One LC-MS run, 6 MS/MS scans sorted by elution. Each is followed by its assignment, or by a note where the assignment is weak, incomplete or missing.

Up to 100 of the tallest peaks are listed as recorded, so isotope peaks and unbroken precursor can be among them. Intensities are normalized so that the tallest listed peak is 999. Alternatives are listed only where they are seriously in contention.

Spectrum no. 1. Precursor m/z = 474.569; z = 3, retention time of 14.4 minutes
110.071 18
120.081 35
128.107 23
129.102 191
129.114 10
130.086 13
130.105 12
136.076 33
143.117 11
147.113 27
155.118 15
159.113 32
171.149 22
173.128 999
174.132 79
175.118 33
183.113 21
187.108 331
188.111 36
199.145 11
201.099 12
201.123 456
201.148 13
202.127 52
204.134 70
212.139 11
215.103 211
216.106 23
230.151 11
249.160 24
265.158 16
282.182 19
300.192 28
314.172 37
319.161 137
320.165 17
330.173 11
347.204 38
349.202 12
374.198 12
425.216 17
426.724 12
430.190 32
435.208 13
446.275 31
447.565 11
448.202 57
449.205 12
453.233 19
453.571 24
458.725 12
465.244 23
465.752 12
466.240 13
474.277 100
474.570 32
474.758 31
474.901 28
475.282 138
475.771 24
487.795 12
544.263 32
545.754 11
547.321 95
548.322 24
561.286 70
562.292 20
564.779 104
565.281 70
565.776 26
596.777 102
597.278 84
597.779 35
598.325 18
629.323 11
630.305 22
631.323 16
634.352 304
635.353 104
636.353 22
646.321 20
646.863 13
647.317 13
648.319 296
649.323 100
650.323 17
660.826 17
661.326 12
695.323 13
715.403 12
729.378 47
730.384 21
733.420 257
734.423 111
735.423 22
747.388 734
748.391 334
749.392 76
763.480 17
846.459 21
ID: no peptide assigned
Observed mass: 1420.685 Da

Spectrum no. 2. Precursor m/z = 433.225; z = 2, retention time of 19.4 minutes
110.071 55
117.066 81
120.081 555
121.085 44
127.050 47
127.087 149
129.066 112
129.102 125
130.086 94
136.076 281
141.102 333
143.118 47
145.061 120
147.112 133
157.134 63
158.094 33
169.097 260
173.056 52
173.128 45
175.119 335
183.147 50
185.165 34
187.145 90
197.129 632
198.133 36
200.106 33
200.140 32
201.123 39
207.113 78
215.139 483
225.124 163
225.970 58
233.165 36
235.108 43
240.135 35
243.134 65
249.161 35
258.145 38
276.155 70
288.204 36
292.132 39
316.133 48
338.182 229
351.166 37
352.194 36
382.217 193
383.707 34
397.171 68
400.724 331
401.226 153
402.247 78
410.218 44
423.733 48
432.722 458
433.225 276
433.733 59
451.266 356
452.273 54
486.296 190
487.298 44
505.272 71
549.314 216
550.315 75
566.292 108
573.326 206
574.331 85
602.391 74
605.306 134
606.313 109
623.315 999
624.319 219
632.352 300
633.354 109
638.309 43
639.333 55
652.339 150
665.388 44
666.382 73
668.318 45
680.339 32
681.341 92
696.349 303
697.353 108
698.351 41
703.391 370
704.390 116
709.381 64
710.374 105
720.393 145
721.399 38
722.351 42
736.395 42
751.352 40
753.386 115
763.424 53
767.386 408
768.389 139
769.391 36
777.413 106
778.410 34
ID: EIGDLYR
Assignment confidence: high, 98%
Also possible: n/a
Explained intensity: 30%; Cleavages seen: 6 of 6; Observed mass: 864.435 Da
Matched peaks:
136.076: imm. Y
158.094: y1-NH3
175.119: y1
215.139: a2
225.124: b2-H2O
243.134: b2
338.182: y2
397.171: b4-H2O
433.225: precursor^2
451.266: y3
452.273: y3+i
566.292: y4
605.306: y5-H2O
606.313: y5-H2O+i
623.315: y5
624.319: y5+i
736.395: y6
Further peaks fit a co-eluting peptide: SGFSPLEK (2+, m/z 432.73): b2 145.061, y1 147.112, y2 276.155, b3 292.132, y4 486.296, y5 573.326, y6 720.393, y7 777.413

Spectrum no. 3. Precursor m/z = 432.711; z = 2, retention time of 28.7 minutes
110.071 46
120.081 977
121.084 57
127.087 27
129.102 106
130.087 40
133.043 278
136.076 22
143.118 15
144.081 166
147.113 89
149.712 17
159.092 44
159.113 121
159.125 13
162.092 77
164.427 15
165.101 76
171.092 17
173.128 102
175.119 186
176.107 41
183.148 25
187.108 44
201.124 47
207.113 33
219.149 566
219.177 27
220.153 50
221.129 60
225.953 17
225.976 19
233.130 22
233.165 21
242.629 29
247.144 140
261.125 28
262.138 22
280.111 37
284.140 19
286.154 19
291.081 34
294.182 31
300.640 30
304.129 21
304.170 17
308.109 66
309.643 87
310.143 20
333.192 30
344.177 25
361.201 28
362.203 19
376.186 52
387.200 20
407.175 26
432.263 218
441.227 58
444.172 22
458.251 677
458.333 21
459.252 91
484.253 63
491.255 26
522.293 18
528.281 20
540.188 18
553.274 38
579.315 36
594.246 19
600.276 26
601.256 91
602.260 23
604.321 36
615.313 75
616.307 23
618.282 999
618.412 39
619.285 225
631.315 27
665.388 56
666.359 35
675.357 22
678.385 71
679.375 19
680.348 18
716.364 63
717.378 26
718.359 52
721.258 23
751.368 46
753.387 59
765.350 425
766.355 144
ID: no peptide assigned
Observed mass: 863.407 Da

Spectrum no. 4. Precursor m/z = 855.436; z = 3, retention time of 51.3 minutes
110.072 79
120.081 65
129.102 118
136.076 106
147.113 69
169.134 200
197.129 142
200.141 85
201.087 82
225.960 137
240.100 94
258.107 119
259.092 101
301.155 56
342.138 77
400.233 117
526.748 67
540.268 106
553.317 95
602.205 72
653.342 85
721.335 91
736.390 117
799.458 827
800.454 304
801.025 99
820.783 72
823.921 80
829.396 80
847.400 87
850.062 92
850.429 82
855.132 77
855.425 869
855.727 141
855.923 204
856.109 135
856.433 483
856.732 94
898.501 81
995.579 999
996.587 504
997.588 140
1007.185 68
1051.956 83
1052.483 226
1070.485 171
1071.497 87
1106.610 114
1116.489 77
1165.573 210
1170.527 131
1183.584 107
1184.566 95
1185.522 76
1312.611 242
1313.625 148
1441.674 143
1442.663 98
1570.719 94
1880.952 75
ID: EAVVFHADGGSLEEQPVPDEVVLK
Assignment confidence: fairly high, 90%
Also possible: n/a
Explained intensity: 55%; Cleavages seen: 8 of 23; Observed mass: 2563.286 Da
Matched peaks:
110.072: imm. H
120.081: imm. F
129.102: y1-H2O
147.113: y1
169.134: internal PV-CO
197.129: internal PV
201.087: b2
240.100: internal EQ-H2O
258.107: internal EQ
259.092: internal EE
400.233: y7^2
526.748: b11-H2O^2
540.268: internal PDEVV
553.317: y10-H2O^2
721.335: b14^2
799.458: y7
995.579: y9
996.587: y9+i
997.588: y9+2i
1052.483: b11-H2O
1070.485: b11
1071.497: b11+i
1106.610: y10-NH3
1165.573: b12-H2O
1183.584: b12
1312.611: b13
1313.625: b13+i
1441.674: b14

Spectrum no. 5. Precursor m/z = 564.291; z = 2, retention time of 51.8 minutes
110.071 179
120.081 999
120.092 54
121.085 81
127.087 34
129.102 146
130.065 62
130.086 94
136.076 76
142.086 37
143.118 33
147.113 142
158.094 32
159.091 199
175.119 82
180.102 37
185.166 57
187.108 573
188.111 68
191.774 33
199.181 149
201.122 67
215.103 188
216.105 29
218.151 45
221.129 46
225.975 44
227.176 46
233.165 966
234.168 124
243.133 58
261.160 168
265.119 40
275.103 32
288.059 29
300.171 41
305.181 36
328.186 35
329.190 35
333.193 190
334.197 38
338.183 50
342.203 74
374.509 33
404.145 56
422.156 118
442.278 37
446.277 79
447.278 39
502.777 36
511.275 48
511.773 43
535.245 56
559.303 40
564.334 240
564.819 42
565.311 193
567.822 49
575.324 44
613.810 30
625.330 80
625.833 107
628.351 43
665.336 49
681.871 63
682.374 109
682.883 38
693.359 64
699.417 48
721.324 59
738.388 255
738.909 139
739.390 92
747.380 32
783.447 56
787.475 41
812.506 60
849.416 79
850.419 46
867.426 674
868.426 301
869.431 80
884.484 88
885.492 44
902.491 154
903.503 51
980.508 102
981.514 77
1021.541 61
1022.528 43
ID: FIEYELWK
Assignment confidence: high, 99%
Also possible: n/a
Explained intensity: 54%; Cleavages seen: 7 of 7; Observed mass: 1126.567 Da
Matched peaks:
120.081: imm. F
121.085: imm. F+i
129.102: y1-H2O
130.086: y1-NH3
136.076: imm. Y
147.113: y1
159.091: imm. W
233.165: a2
234.168: a2+i
243.133: internal IE
261.160: b2
300.171: internal LW
333.193: y2
334.197: y2+i
404.145: internal EYE-H2O
422.156: internal EYE
446.277: y3
447.278: y3+i
575.324: y4
738.388: y5
739.390: y5+i
849.416: y6-H2O
850.419: y6-H2O+i
867.426: y6
868.426: y6+i
869.431: y6+2i
980.508: y7
981.514: y7+i
Further peaks fit a co-eluting peptide: DVLLDIHTHLDLSAK (3+, m/z 563.98): b2 215.103, y2 218.151, y3 305.181, b3 328.186, y8 884.484, y9 1021.541

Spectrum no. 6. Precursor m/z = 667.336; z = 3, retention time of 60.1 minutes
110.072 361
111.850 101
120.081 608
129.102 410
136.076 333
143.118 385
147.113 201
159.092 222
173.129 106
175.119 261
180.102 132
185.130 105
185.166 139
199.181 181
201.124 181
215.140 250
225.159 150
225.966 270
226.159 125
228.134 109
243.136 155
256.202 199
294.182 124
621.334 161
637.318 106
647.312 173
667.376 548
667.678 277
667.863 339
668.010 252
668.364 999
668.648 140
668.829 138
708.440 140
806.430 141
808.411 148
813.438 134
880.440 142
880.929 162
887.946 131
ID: not identified
Observed mass: 1998.986 Da

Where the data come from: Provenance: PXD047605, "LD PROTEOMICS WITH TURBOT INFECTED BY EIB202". Origin (species): Scophthalmus maximus. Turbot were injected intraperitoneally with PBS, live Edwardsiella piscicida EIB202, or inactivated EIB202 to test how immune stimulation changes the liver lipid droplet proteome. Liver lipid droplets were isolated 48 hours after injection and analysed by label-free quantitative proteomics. The sample: material: liver lipid droplets; time: 48 hours post-injection; treatment: PBS injection (control). Protein cleavage by trypsin. Acquired on Q Exactive HF with HCD.